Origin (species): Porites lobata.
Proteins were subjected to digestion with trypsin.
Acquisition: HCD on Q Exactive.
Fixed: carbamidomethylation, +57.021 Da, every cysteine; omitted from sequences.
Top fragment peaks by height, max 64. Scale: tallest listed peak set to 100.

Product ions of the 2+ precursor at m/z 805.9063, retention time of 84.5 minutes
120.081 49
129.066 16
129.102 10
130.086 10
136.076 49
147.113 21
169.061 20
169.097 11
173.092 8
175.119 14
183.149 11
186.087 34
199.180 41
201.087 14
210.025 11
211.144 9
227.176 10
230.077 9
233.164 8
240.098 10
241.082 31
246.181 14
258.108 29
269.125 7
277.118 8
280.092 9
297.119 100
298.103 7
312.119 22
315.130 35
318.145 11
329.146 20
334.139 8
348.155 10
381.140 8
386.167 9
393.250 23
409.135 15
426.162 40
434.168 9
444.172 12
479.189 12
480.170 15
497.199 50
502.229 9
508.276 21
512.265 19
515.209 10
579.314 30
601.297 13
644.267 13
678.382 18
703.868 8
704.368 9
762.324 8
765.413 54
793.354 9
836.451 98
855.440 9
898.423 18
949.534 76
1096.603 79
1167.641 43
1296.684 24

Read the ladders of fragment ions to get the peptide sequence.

The precursor ion (m/z 805.9063, charge 2+) has a neutral mass of 1609.798 Da.

The y ions, taken from the C-terminus, build up from water plus a proton (19.018):
y1 147.113: +128.095 = K
y2 246.181: +99.068 = V
y3 393.250: +147.069 = F
y4 508.276: +115.026 = D
y5 579.314: +71.038 = A
y6 678.382: +99.068 = V
y7 765.413: +87.031 = S
y8 836.451: +71.038 = A
y9 949.534: +113.083 = L/I
y10 1096.603: +147.069 = F
y11 1167.641: +71.038 = A
y12 1296.684: +129.043 = E
MH+ - last y ion: 314.12 = perhaps Q + W (order unknown)

b fragments, read from the N-terminus, starting with one proton (1.007):
b ion 315.130: +314.123 = perhaps Q + W (order unknown)
b ion 444.172: +129.042 = E
b ion 515.209: +71.037 = A

These singly charged ions give only part of the sequence: {314.123}EAFLASVADFVK. Mass does not tell L from I, so L stands for either.

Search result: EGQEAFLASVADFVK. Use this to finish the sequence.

Gap 314.123 -> EGQ (314.123)
Its calculated mass is 1609.799 Da, and the precursor gives 1609.798.

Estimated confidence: 99%
Peak annotations:
120.081  F immonium
129.102  y1-H2O
130.086  y1-NH3
147.113  y1
169.061  b2-H2O
173.092  int(EA-CO)
186.087  int(GQ)
201.087  int(EA)
240.098  int(QE-H2O)
246.181  y2
258.108  int(QE)
297.119  b3-H2O
298.103  b3-NH3
315.130  b3
329.146  int(QEA)
334.139  int(ADF)
348.155  int(EAF)
386.167  int(GQEA)
393.250  y3
426.162  b4-H2O
444.172  b4
497.199  b5-H2O
508.276  y4
515.209  b5
579.314  y5
644.267  b6-H2O
678.382  y6
703.868  y13-H2O²⁺
704.368  y13-H2O²⁺ isotope
765.413  y7
836.451  y8
949.534  y9
1096.603  y10
1167.641  y11
1296.684  y12